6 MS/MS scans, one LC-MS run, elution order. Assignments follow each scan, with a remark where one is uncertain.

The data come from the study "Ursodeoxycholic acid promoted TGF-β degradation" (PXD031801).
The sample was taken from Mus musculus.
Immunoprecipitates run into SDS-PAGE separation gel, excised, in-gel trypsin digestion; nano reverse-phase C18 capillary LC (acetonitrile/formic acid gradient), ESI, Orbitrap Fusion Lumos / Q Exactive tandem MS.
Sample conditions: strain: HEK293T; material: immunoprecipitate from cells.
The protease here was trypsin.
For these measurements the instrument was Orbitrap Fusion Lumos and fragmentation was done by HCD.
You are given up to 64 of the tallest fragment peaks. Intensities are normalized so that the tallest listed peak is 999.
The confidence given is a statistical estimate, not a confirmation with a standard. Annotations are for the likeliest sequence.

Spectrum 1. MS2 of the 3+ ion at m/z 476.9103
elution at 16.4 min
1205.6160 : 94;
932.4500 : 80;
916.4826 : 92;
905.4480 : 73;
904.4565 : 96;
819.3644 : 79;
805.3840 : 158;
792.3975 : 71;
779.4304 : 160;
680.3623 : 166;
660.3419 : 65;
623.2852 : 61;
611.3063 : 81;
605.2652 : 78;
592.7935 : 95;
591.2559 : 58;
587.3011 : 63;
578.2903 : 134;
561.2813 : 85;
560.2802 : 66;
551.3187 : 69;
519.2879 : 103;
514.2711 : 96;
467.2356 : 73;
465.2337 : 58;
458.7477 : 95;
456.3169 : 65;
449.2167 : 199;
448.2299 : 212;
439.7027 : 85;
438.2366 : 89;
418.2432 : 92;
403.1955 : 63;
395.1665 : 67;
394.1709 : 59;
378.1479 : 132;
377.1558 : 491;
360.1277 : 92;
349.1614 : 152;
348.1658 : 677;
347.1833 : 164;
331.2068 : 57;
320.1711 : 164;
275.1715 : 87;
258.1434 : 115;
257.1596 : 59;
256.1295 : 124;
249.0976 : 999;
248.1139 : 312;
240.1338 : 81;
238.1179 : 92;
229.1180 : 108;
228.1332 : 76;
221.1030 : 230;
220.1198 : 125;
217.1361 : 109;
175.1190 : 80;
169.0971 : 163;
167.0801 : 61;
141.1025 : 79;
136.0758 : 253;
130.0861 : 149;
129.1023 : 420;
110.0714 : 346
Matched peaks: 275.1715 is y2 +QK, 438.2366 is y3 +Y, 551.3187 is y4 +L, 680.3623 is y5 +E, 779.4304 is y6 +V, 916.4826 is y7 +H, 458.7477 is y7++, 587.3011 is y9++ +EQ, 256.1295 is b3 +S[Dehydrated]SV, 439.7027 is b8++, 129.1023 is y1-H2O, 130.0861 is y1-NH3, 257.1596 is y2-H2O, 258.1434 is y2-NH3, 578.2903 is y9-H2O++, 238.1179 is b3-H2O, 228.1332 is a3, 377.1558 is int. EQH-H2O, 395.1665 is int. EQH, 110.0714 is immonium H, 136.0758 is immonium Y
Sequences that fit:
1. S[Dehydrated]SVEQHVELYQK [low]
2. SS[Dehydrated]VEQHVELYQK [low]
3. SSVE[Dehydrated]QHVELYQK [very low]
Protein match: Transforming growth factor beta-1 proprotein (Tgfb1, P04202)

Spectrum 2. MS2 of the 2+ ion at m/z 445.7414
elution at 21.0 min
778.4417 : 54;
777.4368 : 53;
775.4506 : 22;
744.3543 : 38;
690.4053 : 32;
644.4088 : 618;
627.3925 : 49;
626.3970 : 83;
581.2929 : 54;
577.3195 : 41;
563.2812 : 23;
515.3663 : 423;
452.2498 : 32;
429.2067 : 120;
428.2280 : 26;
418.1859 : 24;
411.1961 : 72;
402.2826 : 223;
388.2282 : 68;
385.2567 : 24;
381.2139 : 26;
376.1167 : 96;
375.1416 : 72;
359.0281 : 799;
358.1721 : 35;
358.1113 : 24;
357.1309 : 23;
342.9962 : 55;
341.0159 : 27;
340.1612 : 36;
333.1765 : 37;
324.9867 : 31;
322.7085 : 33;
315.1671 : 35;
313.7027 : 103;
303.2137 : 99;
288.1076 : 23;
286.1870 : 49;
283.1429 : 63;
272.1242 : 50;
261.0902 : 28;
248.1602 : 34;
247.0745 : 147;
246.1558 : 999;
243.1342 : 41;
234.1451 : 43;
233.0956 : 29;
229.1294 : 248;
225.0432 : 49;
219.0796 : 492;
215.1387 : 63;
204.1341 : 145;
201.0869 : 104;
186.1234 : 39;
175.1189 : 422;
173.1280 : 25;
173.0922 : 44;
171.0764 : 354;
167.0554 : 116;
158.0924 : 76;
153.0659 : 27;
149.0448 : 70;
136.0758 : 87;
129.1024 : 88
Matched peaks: 175.1189 is y1 +R, 303.2137 is y2 +K, 402.2826 is y3 +V, 515.3663 is y4 +L, 644.4088 is y5 +E, 322.7085 is y5++, 775.4506 is y6 +M, 388.2282 is y6++, 247.0745 is b2 +DM, 376.1167 is b3 +E, 158.0924 is y1-NH3, 286.1870 is y2-NH3, 385.2567 is y3-NH3, 626.3970 is y5-H2O, 313.7027 is y5-H2O++, 219.0796 is a2, 215.1387 is int. EL-CO, 233.0956 is int. ME-CO, 243.1342 is int. EL, 261.0902 is int. ME
Sequences that fit:
1. DMELVKR [very high]
Protein match: Transforming growth factor beta-1 proprotein (Tgfb1, P04202)
Peptide ends: one end was not made by the enzyme
Order taken from the database: none

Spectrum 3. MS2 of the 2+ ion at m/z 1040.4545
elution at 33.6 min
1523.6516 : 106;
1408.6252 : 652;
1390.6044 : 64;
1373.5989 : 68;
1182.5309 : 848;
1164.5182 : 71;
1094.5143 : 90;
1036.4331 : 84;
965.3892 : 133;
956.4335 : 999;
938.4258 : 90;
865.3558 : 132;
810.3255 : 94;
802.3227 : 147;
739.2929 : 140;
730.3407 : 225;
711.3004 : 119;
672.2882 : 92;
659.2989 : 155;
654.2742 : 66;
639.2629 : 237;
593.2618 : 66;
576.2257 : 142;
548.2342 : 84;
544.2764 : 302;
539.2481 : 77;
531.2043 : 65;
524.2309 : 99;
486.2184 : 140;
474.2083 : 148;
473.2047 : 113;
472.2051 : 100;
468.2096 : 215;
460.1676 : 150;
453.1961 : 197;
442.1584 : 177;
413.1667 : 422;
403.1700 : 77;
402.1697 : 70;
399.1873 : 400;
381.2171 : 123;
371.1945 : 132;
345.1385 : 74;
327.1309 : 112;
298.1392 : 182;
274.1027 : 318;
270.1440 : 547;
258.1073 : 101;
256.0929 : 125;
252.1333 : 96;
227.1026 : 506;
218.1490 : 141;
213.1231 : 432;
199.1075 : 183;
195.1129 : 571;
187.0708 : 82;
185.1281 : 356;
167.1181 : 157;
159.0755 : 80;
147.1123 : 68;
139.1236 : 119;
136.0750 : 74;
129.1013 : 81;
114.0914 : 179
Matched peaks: 147.1123 is y1 +K, 218.1490 is y2 +A, 381.2171 is y3 +Y, 544.2764 is y4 +Y, 659.2989 is y5 +D, 730.3407 is y6 +A, 956.4335 is y8 +PE, 1182.5309 is y10 +PE, 1408.6252 is y12 +PE, 1523.6516 is y13 +D, 213.1231 is b2 +[Acetyl]-VA, 270.1440 is b3 +G, 399.1873 is b4 +E, 486.2184 is b5 +S, 672.2882 is b7 +AD, 129.1013 is y1-H2O, 938.4258 is y8-H2O, 1164.5182 is y10-H2O, 1390.6044 is y12-H2O, 195.1129 is b2-H2O, 252.1333 is b3-H2O, 468.2096 is b5-H2O, 539.2481 is b6-H2O, 654.2742 is b7-H2O, 114.0914 is a1, 185.1281 is a2, 371.1945 is a4, 159.0755 is int. SA, 187.0708 is int. GE, 199.1075 is int. PE-CO, 227.1026 is int. PE, 256.0929 is int. GES-H2O, 258.1073 is int. AGE, 274.1027 is int. GES, 298.1392 is int. PEA, 327.1309 is int. YY, 345.1385 is int. AGES, 413.1667 is int. ADPE, 442.1584 is int. DYY, 453.1961 is int. PEPE, 524.2309 is int. PEPEA, 576.2257 is int. PEADY, 639.2629 is int. PEPEAD, 739.2929 is int. PEADYY, 136.0750 is immonium Y
Sequences that fit:
1. [Acetyl]-VAGESADPEPEPEADYYAK [high]
Protein match: Transforming growth factor beta-1 proprotein (Tgfb1, P04202)
Order taken from the database: V1-A2, P8-E9, P10-E11, P12-E13

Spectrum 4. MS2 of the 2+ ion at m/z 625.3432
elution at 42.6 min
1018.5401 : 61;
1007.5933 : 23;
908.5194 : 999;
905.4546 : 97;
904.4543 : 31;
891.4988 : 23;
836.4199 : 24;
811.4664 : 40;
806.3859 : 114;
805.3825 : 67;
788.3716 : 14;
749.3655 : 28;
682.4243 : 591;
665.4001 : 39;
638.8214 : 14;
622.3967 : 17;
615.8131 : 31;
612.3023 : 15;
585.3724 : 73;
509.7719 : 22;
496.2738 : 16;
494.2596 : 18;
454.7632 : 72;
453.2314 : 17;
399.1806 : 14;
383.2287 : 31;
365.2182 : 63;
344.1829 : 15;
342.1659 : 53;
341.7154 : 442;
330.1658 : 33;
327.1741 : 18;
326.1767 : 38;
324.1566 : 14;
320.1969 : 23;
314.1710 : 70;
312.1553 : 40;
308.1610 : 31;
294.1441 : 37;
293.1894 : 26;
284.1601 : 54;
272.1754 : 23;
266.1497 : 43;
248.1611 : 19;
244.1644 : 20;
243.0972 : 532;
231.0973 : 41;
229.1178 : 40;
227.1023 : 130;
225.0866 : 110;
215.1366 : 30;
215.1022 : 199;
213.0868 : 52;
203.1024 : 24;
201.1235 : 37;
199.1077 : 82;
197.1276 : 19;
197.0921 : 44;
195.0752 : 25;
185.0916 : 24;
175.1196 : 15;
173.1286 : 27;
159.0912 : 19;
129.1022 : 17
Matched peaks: 175.1196 is y1 +R, 585.3724 is y5, 293.1894 is y5++, 682.4243 is y6 +P, 341.7154 is y6++, 811.4664 is y7 +E, 908.5194 is y8 +P, 454.7632 is y8++, 1007.5933 is y9 +V, 243.0972 is b2 +[Acetyl]-EA, 342.1659 is b3 +V, 665.4001 is y6-NH3, 891.4988 is y8-NH3, 225.0866 is b2-H2O, 324.1566 is b3-H2O, 215.1022 is a2, 314.1710 is a3, 173.1286 is int. LS-CO, 197.1276 is int. VP, 199.1077 is int. PE-CO, 201.1235 is int. LS, 227.1023 is int. PE
Sequences that fit:
1. [Acetyl]-EAVPEPPLLSR [moderate]

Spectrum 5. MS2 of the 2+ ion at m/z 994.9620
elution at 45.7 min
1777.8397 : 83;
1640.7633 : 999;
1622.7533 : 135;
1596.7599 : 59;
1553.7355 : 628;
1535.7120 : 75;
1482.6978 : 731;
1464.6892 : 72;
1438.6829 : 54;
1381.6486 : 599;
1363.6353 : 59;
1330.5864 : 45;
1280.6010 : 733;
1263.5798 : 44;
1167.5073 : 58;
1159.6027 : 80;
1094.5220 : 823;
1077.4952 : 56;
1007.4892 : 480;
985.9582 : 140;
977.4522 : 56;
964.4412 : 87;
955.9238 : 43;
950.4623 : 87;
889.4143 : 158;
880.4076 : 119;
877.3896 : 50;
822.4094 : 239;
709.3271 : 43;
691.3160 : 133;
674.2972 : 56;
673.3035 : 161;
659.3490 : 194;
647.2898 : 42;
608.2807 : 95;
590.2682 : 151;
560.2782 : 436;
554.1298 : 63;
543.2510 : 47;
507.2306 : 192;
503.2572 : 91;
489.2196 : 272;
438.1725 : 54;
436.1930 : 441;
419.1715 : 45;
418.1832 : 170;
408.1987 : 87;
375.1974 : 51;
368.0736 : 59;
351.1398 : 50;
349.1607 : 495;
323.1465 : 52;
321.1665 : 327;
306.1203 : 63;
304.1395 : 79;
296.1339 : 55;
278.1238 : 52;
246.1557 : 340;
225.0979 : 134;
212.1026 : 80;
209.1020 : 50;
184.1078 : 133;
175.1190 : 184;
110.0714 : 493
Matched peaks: 175.1190 is y1 +R, 246.1557 is y2 +A, 375.1974 is y3 +E, 503.2572 is y5 +GA, 560.2782 is y6 +G, 659.3490 is y7 +V, 822.4094 is y8 +Y, 950.4623 is y9 +Q, 1007.4892 is y10 +G, 1094.5220 is y11 +S, 1280.6010 is y12 +W, 1381.6486 is y13 +T, 1482.6978 is y14 +T, 1553.7355 is y15 +A, 1640.7633 is y16 +S, 889.4143 is y17++ +H, 212.1026 is b2 +[Delta:H(2)C(2)]-NA, 349.1607 is b3 +H, 436.1930 is b4 +S, 507.2306 is b5 +A, 608.2807 is b6 +T, 709.3271 is b7 +T, 1167.5073 is b11, 1330.5864 is b12 +Y, 543.2510 is y6-NH3, 1077.4952 is y11-NH3, 1263.5798 is y12-NH3, 1363.6353 is y13-H2O, 1464.6892 is y14-H2O, 1535.7120 is y15-H2O, 1622.7533 is y16-H2O, 880.4076 is y17-H2O++, 418.1832 is b4-H2O, 419.1715 is b4-NH3, 489.2196 is b5-H2O, 590.2682 is b6-H2O, 877.3896 is b8-H2O, 184.1078 is a2, 321.1665 is a3, 408.1987 is a4, 985.9582 is p-H2O++, 209.1020 is int. AH, 225.0979 is int. HS, 278.1238 is int. AHS-H2O, 296.1339 is int. AHS, 110.0714 is immonium H
Sequences that fit:
1. [Delta:H(2)C(2)]-NAHSATTWSGQYVGGAEAR [high]
Protein match: Streptavidin (P22629)
Order taken from the database: N1-A2, G15-A16

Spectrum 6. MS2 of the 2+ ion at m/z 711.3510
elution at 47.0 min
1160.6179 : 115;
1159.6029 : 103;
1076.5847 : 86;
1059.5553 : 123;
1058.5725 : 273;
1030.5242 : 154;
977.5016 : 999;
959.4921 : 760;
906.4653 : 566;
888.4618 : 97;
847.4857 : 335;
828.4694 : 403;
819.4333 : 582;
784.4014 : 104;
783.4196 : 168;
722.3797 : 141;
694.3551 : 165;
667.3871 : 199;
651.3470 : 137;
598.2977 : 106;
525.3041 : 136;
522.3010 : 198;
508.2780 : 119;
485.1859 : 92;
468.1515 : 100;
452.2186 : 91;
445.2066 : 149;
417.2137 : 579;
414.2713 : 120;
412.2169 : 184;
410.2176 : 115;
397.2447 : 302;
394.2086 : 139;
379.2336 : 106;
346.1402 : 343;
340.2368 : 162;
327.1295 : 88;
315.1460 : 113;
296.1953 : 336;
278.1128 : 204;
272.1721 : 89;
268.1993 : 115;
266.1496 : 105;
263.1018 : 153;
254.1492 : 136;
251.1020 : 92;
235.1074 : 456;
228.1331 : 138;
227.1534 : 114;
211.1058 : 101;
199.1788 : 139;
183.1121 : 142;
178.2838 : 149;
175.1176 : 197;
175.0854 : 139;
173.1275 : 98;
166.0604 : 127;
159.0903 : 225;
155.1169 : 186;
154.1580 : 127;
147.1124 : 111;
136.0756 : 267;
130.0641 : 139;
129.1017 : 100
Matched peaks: 175.1176 is y1 +R, 522.3010 is y4 +FVT, 651.3470 is y5 +E, 722.3797 is y6 +A, 819.4333 is y7 +P, 410.2176 is y7++, 906.4653 is y8 +S, 977.5016 is y9 +A, 1159.6029 is y11 +T[Dehydrated]V, 263.1018 is b2 +DF, 346.1402 is b3 +T[Dehydrated], 445.2066 is b4 +V, 888.4618 is y8-H2O, 959.4921 is y9-H2O, 235.1074 is a2, 417.2137 is a4, 155.1169 is int. T[Dehydrated]V-CO, 183.1121 is int. T[Dehydrated]V, 254.1492 is int. T[Dehydrated]VA
Sequences that fit:
1. DFT[Dehydrated]VASPAEFVTR [moderate]